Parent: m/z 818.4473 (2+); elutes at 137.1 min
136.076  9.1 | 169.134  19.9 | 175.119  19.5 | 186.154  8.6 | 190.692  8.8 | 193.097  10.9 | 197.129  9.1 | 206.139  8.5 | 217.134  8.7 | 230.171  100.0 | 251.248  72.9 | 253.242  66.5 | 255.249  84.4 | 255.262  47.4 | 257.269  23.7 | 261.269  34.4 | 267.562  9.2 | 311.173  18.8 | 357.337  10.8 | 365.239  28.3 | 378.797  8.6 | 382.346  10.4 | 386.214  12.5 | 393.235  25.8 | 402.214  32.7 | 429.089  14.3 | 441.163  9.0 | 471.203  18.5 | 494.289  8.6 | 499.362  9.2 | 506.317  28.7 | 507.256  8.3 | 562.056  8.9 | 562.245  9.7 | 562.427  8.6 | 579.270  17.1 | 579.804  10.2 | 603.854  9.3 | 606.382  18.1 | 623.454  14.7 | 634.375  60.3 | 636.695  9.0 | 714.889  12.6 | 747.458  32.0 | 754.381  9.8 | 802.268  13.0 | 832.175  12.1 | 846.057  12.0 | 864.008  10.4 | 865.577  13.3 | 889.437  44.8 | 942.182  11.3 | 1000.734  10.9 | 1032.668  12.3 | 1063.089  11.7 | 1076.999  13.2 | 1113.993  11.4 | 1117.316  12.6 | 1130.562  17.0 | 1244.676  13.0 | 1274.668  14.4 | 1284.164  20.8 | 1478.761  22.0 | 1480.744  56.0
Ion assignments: 175.12 (y1+ +R); 579.27 (y4+ +C(+57.02)PF); 889.44 (y7+ +PVN); 1130.56 (y9+ +QI); 393.24 (b1+ +(+229.16)-Y); 506.32 (b2+ +L); 634.38 (b3+ +Q); 747.46 (b4+ +I); 402.21 (y3-NH3+); 562.25 (y4-NH3+); 365.24 (a1+); 606.38 (a3+); 311.17 (int PVN); 471.20 (int PVNC(+57.02)); 136.08 (Imm-Y); 230.17 (cleaved tag)
Peptide candidates:
1. (+229.16)-YLQIPVNC(+57.02)PFR: 99%
Modifications: a TMT 6/10/11-plex tag on the N-terminus and carbamidomethylation on C8 | Calculated monoisotopic mass: 1634.8806 Da | Precursor error: -0.3 ppm | Matched intensity: 36% | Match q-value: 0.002 | From protein: Catalase (A0A3Q2EEA2) | Species: Cyprinodon variegatus | Termini: one end was not made by the enzyme | Stretches of unproven order: P5-N7, C8-F10

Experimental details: In terms of species, the sample is from Cyprinodon variegatus. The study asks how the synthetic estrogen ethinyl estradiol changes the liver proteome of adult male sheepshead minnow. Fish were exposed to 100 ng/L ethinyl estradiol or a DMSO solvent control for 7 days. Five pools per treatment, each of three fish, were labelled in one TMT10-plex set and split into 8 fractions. Liver proteins extracted in urea/thiourea/CHAPS by sonication, acetone precipitated, trypsin digested, TMT10-plex labelled, pooled, high-pH reversed-phase fractionated into 8 fractions; nanoLC (EASY-nLC) ESI-MS/MS on LTQ Orbitrap Elite. Experimental condition: run type: fraction series; material: liver; sex: male; TMT mix: 5 ethinyl estradiol 100 ng/L pools and 5 solvent control (DMSO) pools; time: 7 days exposure. The protease used was trypsin. The instrument was LTQ Orbitrap Elite.